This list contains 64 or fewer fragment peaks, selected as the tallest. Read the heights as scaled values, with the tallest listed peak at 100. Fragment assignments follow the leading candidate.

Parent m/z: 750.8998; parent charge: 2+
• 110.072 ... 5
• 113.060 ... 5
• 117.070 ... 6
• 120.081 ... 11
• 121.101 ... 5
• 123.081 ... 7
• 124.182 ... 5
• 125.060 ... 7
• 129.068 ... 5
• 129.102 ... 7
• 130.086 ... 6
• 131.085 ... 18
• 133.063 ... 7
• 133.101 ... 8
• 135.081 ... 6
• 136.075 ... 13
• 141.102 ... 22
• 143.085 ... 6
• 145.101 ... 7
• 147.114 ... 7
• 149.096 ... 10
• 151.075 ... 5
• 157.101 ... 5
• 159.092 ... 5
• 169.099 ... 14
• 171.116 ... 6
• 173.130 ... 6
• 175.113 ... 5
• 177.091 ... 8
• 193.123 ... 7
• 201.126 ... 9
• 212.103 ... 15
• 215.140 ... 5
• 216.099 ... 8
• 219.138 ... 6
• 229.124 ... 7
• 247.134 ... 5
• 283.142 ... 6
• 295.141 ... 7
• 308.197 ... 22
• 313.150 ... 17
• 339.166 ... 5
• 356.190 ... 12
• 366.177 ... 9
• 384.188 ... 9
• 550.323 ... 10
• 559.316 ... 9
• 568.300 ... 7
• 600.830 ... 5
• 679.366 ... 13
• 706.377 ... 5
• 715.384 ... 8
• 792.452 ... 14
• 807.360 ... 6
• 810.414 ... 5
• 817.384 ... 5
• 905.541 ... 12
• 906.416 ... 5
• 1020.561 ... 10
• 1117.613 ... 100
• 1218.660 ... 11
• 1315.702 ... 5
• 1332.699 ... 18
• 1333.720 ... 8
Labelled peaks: 147.114 (y1 +K), 550.323 (y4 +IE(me)F), 679.366 (y5 +E), 792.452 (y6 +L), 905.541 (y7 +I), 1020.561 (y8 +D), 1117.613 (y9 +P), 559.316 (y9^2), 1218.660 (y10 +T), 1332.699 (y11 +N), 715.384 (y12^2 +P), 169.099 (b2 +AP), 283.142 (b3 +N), 384.188 (b4 +T), 129.102 (y1-H2O), 130.086 (y1-NH3), 600.830 (y10-H2O^2), 706.377 (y12-H2O^2), 366.177 (b4-H2O), 141.102 (a2), 212.103 (internal-PN), 216.099 (internal-NT), 295.141 (internal-PNT-H2O), 313.150 (internal-PNT), 568.300 (internal-PDILE), 120.081 (imm(F))
Sequence: APNTPDILEIE(me)FK
Probability correct: 30%

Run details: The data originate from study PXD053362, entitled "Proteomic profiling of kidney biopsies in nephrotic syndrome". Source species: Homo sapiens. Sample conditions: material: laser-microdissected kidney biopsy tissue (FFPE); clinical group: idiopathic nephrotic syndrome. Digested with trypsin. Fragmentation by HCD; spectra measured on Orbitrap Exploris 480.